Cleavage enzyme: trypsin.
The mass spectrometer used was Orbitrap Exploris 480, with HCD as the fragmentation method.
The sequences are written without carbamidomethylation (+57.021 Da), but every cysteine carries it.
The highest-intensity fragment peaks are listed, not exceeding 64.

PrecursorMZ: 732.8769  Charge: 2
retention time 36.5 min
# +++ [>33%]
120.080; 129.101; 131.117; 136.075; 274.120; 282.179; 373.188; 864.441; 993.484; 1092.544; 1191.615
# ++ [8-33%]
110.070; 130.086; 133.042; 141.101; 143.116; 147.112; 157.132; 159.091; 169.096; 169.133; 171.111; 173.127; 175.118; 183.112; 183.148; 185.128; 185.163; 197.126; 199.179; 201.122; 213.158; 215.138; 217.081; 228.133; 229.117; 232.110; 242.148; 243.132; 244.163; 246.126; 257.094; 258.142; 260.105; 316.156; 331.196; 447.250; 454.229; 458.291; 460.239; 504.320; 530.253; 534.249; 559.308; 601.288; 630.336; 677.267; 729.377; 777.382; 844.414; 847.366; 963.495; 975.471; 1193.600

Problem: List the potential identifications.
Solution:
- LCVVESFAVESPK	99%

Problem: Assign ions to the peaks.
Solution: Imm-F 120.080 | y1-H2O 129.101 | y1-NH3 130.086 | Imm-C(cam) 133.042 | y1 147.112 | y2 244.163 | a2 246.126 | b2 274.120 | y3 331.196 | b3 373.188 | y4 460.239 | y5 559.308 | y6 630.336 | y8 864.441 | y9-H2O 975.471 | y9 993.484 | y10 1092.544 | y11 1191.615

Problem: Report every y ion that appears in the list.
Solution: y1, y2, y3, y4, y5, y6, y8, y9, y10 and y11.

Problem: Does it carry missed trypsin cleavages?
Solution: No missed sites.